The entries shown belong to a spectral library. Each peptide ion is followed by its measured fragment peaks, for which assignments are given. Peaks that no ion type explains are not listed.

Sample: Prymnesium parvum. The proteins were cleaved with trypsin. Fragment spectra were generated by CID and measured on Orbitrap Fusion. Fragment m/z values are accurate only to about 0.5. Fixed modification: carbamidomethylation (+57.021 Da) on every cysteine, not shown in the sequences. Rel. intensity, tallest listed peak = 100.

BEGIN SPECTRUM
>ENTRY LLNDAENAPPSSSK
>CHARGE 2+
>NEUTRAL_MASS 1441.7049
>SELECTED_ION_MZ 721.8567
mz | Intensity | label
----- | ----- | -----
602.31 | 100 | y6
841.37 | 34 | b8
787.43 | 21 | y8
824.39 | 20 | b8-17
916.35 | 12 | y9
712.82 | 11 | p-18^2
608.64 | 11 | y12^2
842.40 | 10 | b8 isotope
603.30 | 10 | y6 isotope
673.34 | 9 | y7
1216.52 | 8 | y12
987.35 | 8 | y10
753.46 | 6 | b7-17
584.30 | 5 | y6-18
527.14 | 5 | b5
END SPECTRUM
Match probability: 0.99